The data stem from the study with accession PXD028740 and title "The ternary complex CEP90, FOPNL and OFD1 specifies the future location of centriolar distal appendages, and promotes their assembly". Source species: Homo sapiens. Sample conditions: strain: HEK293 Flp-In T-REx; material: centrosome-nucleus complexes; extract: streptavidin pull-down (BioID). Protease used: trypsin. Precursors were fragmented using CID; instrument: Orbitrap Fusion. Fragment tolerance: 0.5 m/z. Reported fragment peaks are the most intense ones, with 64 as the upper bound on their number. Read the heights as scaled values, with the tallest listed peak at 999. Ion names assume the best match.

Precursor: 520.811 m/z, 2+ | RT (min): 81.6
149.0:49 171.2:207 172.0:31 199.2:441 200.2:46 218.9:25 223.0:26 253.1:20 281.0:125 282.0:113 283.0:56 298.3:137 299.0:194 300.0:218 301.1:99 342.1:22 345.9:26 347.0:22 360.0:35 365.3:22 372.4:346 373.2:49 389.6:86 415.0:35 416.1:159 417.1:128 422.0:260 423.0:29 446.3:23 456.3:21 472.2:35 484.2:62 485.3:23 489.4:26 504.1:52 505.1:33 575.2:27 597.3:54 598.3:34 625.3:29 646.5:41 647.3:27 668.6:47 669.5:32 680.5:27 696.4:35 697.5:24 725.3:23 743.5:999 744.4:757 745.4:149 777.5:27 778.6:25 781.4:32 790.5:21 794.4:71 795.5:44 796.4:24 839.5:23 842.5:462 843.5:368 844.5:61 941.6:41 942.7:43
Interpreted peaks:
- y6+, 743.5
- y7+, 842.5
- b2+, 199.2
- y6++, 372.4
- y7++, 422.0
- a2+, 171.2
- b3+, 298.3
- y8+, 941.6
- y5+, 646.5
- b7+, 781.4
- y4+, 575.2
- y6-H2O+, 725.3
- y3+, 446.3
Peptide matches:
1. VVVPAEWIK (confidence 0.99)
Modified residues: none
Elemental formula: C51H81N11O12
Calculated mass: 1039.6066 Da
Bonds covered: 7 of 8
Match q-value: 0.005
Organism: Homo sapiens
Cleavage: one end was not made by the enzyme